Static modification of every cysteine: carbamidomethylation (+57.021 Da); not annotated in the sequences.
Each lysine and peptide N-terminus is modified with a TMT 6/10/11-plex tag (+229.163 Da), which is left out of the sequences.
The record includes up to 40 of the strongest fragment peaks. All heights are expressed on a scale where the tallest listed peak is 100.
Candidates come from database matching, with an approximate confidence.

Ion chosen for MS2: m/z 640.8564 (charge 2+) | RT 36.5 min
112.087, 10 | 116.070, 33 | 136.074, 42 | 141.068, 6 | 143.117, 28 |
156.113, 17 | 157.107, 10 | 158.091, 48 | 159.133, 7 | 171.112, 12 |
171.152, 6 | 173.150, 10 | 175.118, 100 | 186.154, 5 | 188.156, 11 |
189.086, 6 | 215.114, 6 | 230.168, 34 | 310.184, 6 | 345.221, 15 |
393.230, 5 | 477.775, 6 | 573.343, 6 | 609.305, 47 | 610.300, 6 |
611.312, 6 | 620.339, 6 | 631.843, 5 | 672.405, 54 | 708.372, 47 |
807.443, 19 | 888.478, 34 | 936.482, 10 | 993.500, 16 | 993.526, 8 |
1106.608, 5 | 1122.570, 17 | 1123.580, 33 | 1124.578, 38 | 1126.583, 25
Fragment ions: 175.118 is y1; 345.221 is y3; 573.343 is y5; 672.405 is y6; 888.478 is y8; 393.230 is b1; 609.305 is b3; 708.372 is b4; 807.443 is b5; 936.482 is b6; 993.500 is b7; 1106.608 is b8; 157.107 is y1-H2O; 158.091 is y1-NH3; 631.843 is parent-H2O 2+; 143.117 is int. GL-CO; 171.112 is int. GL; 112.087 is Imm-R-NH3; 136.074 is Imm-Y; 230.168 is intact tag
Top candidate: YTDVVEGLR, probability 0.99
Modifications: only the fixed ones
Theoretical neutral mass: 1279.6975 Da
Bonds covered: 7 of 8
From protein: NAD(P)-bd_dom domain-containing protein (HaLaN_21273, A0A699ZLV1)
Protein positions: 215-223
Neutral mass: 1279.698 Da
Order not shown by the fragments: T2-D3

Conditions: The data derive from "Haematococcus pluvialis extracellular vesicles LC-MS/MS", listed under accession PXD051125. Sample conditions: organism: Haematococcus pluvialis; material: extracellular vesicles from culture medium; treatment: high light (350 µmol/m2/s) and sodium acetate (45 mM) stress; extract: exosome protein extraction kit, tryptic peptides; method: TMT labelling, HPLC fractionation, LC-MS/MS. Enzyme used for proteolysis: trypsin.